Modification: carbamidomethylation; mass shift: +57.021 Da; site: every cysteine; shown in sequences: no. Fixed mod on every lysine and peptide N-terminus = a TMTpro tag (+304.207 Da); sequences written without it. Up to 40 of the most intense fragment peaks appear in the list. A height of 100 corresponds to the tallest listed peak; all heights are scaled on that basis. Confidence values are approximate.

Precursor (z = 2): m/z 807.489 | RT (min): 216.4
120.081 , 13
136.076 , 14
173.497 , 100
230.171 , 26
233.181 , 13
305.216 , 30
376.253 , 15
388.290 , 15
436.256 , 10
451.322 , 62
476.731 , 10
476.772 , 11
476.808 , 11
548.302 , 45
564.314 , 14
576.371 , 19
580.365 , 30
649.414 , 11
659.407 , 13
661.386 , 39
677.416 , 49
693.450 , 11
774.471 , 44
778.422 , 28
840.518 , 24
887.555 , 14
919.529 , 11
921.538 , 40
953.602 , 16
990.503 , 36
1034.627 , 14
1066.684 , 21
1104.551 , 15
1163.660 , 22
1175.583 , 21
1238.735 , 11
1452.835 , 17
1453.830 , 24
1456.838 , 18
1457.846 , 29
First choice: AGDLLFIEK [almost certain]
PTMs: only the fixed ones
Elemental formula: C63[13C]14H126N12[15N]4O20
Intensity explained: 45%
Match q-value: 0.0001
Taxon: Mus musculus
Neutral mass: 1612.963 Da
Interpreted peaks: 120.081 (immonium F), 305.216 (tag ion), 376.253 (b1), 451.322 (y1), 548.302 (b3), 580.365 (y2), 661.386 (b4), 693.450 (y3), 774.471 (b5), 840.518 (y4), 921.538 (b6), 953.602 (y5), 1034.627 (b7), 1066.684 (y6), 1163.660 (b8), 1238.735 (y8)

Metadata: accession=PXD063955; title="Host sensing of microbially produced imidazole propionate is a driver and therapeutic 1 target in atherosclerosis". Organism(s): Mus musculus. The enzyme used for digestion was trypsin. Setup: Orbitrap Fusion, HCD.